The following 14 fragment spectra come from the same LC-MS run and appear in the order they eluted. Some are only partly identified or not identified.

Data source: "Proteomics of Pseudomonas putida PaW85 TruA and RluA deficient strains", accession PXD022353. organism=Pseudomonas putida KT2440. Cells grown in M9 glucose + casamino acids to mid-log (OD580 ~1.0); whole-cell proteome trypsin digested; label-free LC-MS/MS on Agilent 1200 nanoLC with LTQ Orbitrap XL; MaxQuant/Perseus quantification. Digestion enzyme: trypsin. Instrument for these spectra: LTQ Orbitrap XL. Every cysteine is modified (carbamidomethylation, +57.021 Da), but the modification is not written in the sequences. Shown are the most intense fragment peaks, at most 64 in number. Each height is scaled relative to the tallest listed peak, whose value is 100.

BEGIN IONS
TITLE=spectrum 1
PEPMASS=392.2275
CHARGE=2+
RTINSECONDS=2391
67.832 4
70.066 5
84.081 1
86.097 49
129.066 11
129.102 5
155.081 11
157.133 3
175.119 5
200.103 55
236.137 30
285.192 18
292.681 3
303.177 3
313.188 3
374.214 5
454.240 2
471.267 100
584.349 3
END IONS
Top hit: AGALPAGAR, almost certain, 99%
Share of listed intensity explained: 92%; Observed mass: 782.440 Da
Fragment annotation: 70.066 is imm(P); 86.097 is imm(L/I); 129.066 is b2; 175.119 is y1; 200.103 is b3; 236.137 is y5++; 285.192 is a4; 292.681 is y6++; 303.177 is y3; 313.188 is b4; 374.214 is y4; 454.240 is y5-NH3; 471.267 is y5; 584.349 is y6

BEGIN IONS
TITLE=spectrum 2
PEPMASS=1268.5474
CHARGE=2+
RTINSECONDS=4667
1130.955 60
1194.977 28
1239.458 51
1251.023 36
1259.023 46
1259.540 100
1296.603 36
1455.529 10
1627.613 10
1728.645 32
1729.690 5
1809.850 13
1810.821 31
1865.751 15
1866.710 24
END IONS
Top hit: GLQSGNLHTTATDHCCFCAEQK as its M+1 isotope, highly likely, 90%
Share of listed intensity explained: 55%; Observed mass: 2535.080 Da (M+1 peak)
Fragment annotation: 1130.955 is b20++; 1194.977 is b21++; 1239.458 is y9; 1259.023 is p-H2O++; 1296.603 is b13; 1455.529 is y11; 1627.613 is y13; 1728.645 is y14

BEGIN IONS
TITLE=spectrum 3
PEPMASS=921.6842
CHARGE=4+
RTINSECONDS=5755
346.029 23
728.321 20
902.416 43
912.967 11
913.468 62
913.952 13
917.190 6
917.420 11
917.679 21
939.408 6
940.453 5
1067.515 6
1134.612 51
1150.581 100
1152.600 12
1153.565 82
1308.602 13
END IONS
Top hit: SERPEEPNKPSDAESLLPVDEHVEEGHDAEGRK as its M+1 isotope, about even, 60%; or other, about even, 40%
Observed mass: 3682.708 Da (M+1 peak)
Fragment annotation: 728.321 is b6; 902.416 is y16++; 917.190 is p-NH3++++; 939.408 is b8; 940.453 is b17++; 1067.515 is b9; 1308.602 is y24++

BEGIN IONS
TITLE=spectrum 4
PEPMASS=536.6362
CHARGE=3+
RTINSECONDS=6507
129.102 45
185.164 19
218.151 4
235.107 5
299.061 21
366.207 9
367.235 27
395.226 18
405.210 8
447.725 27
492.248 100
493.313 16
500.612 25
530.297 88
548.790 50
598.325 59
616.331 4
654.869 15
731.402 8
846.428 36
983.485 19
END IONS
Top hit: QGLIVIHDDRIEKA as its M+1 isotope, almost certain, 99%
Share of listed intensity explained: 70%; Observed mass: 1606.887 Da (M+1 peak)
Fragment annotation: 218.151 is y2; 366.207 is y6++; 395.226 is b4-NH3; 492.248 is y8++; 493.313 is b5-H2O; 530.297 is p-H2O+++; 548.790 is y9++; 598.325 is y10++; 654.869 is y11++; 731.402 is y6; 846.428 is y7; 983.485 is y8

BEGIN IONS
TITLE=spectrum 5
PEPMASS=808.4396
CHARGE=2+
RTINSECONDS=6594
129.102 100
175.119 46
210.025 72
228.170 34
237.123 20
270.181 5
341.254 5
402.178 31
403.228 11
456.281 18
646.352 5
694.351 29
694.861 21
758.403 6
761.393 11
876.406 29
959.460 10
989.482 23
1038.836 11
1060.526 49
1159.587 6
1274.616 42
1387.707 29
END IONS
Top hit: VKIDVAIDDKDLDR as its M+1 isotope, almost certain, 99%
Share of listed intensity explained: 54%; Observed mass: 1614.865 Da (M+1 peak)
Fragment annotation: 175.119 is y1; 228.170 is b2; 341.254 is b3; 403.228 is y3; 456.281 is b4; 646.352 is y5; 694.351 is y12++; 758.403 is y13++; 876.406 is y7; 989.482 is y8; 1060.526 is y9; 1159.587 is y10; 1274.616 is y11; 1387.707 is y12

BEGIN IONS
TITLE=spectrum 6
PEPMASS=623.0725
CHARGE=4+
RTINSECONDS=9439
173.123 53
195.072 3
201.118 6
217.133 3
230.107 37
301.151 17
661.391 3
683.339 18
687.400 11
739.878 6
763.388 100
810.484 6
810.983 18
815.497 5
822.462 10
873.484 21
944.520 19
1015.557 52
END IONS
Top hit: TVSGNLREHELAFLFGEEQRR as its M+1 isotope, about even, 50%; or other, about even, 50%
Observed mass: 2488.261 Da (M+1 peak)
Fragment annotation: 763.388 is y19+++

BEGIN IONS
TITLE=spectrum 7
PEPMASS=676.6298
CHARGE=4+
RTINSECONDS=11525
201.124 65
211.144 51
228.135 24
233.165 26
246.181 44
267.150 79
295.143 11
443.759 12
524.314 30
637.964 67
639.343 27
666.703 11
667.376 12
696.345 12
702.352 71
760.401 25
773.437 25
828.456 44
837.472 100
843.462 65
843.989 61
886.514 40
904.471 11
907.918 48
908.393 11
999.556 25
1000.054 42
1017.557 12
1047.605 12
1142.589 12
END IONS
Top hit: KRPDLYLMPLKDGQPLAELYTLK as its M+1 isotope, highly likely, 90%
Share of listed intensity explained: 36%; Observed mass: 2702.490 Da (M+1 peak)
Fragment annotation: 443.759 is b7++; 524.314 is y4; 639.343 is PLKDGQ internal; 773.437 is b6; 828.456 is b14++; 837.472 is y7; 843.462 is y15++; 886.514 is b7; 999.556 is b8-H2O; 1017.557 is b8; 1047.605 is y9

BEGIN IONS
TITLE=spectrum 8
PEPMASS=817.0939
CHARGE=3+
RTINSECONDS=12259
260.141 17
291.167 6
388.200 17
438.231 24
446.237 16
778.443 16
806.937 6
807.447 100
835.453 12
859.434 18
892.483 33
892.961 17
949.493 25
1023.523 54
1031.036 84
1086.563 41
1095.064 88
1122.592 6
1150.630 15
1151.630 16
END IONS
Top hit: MKQYLDLVRDVIDNGTLQGNR as its M+1 isotope, highly likely, 90%
Share of listed intensity explained: 41%; Observed mass: 2448.260 Da (M+1 peak)
Fragment annotation: 260.141 is b2; 388.200 is b3; 835.453 is y15++; 859.434 is y8; 892.961 is y16++; 1031.036 is y18++; 1095.064 is y19++

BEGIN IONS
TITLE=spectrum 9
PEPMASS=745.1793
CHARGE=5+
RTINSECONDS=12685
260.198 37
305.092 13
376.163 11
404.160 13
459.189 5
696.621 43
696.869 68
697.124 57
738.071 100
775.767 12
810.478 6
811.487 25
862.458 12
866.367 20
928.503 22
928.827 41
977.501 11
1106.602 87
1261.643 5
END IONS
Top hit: SCGVSFLDAPTEMLPAALHYLGKPTDSTKKEDLK as its M+2 isotope, highly likely, 90%
Share of listed intensity explained: 56%; Observed mass: 3720.860 Da (M+2 peak)
Fragment annotation: 260.198 is y2; 305.092 is b3; 376.163 is a4; 404.160 is b4; 459.189 is PTEM internal; 738.071 is y20+++; 775.767 is y21+++; 862.458 is y23+++; 866.367 is b8; 928.503 is y25+++; 1106.602 is y20++

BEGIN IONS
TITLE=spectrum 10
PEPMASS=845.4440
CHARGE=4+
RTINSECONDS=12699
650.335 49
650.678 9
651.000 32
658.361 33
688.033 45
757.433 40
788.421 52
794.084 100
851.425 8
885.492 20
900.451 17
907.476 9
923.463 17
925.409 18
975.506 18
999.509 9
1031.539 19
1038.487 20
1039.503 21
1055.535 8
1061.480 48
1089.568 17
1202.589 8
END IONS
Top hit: DRIQFGKPINEHQSIANLLADMQVQVNAAR as its M+2 isotope, less likely, 30%; or ERVQFGKPINEHQSIANLLADMQVQVNAAR as its M+2 isotope, less likely, 25%; or other, about even, 45%
More than one sequence is compatible with the scan.
Observed mass: 3377.747 Da (M+2 peak)
Fragment annotation under the best match: 650.335 is b17+++; 658.361 is y6; 688.033 is b18+++; 757.433 is y7; 885.492 is y8; 907.476 is y17++; 999.509 is y9-NH3; 1031.539 is b18++; 1202.589 is y11

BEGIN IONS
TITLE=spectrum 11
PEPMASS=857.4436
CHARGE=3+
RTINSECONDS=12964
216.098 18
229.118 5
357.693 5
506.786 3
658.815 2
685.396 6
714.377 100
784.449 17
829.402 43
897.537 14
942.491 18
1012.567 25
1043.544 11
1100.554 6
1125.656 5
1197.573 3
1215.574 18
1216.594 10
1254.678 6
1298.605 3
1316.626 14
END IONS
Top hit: TNLDKLVIDLETN[Deamidated]GTLDPEEAIR, about even, 40%; or other, about even, 60%
Observed mass: 2569.309 Da
Fragment annotation: 216.098 is b2; 229.118 is LD internal; 357.693 is y6++; 506.786 is b9++; 658.815 is y12++; 685.396 is b6; 714.377 is y6; 784.449 is b7; 829.402 is y7; 897.537 is b8; 942.491 is y8; 1012.567 is b9; 1043.544 is y9; 1100.554 is y10; 1125.656 is b10; 1197.573 is y11-H2O; 1215.574 is y11; 1254.678 is b11; 1298.605 is y12-H2O; 1316.626 is y12

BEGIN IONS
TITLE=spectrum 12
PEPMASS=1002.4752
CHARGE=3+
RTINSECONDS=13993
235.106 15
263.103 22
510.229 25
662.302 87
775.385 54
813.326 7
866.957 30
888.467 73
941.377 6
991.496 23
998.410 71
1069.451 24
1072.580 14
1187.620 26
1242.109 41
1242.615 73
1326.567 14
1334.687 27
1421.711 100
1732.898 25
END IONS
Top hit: LRLMYEANPMSFIIEQAGGASTN[Deamidated]GYDR, about even, 60%; or other, about even, 40%
Observed mass: 3004.404 Da
Fragment annotation: 510.229 is y4; 775.385 is b13-NH3++; 813.326 is y7; 991.496 is b8; 998.410 is y10; 1069.451 is y11

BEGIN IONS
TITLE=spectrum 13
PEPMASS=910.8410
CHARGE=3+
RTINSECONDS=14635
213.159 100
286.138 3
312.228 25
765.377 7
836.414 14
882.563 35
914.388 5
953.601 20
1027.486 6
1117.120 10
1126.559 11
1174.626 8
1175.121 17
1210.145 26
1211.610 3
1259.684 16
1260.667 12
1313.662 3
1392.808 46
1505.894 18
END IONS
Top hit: VLVADN[Deamidated]AAYAHVLPENVAPLIVELAK, more likely than not, 80%; or other, less likely, 20%
Observed mass: 2729.501 Da
Fragment annotation: 213.159 is b2; 286.138 is VAD internal; 312.228 is b3; 882.563 is y8; 953.601 is y9; 1117.120 is y21++; 1126.559 is b11; 1174.626 is y22++; 1175.121 is y22++ isotope; 1210.145 is y23++; 1259.684 is y24++; 1392.808 is y13; 1505.894 is y14

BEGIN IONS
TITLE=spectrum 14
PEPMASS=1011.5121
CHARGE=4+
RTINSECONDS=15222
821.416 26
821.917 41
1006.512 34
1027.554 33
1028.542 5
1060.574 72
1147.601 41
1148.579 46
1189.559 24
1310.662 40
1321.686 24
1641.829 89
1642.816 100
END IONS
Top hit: QGDQIKLIMPGNITFATDSAN[Deamidated]IAPSFYSPLNNLAGSFK as its M+1 isotope, less likely, 35%; or QGDQIKLIMPGN[Deamidated]ITFATDSANIAPSFYSPLNNLAGSFK as its M+1 isotope, less likely, 15%; or QGDQIKLIMPGNITFATDSANIAPSFYSPLNNLAGSFK as its M+2 isotope, less likely, 5%; or other, about even, 45%
The extra dalton could be deamidation or an isotope peak.
Observed mass: 4042.019 Da (M+1 peak)
Fragment annotation under the best match: 821.416 is y15++; 821.917 is y15++ isotope; 1006.512 is y19++; 1027.554 is b9; 1060.574 is y10; 1147.601 is y11; 1310.662 is y12; 1641.829 is y15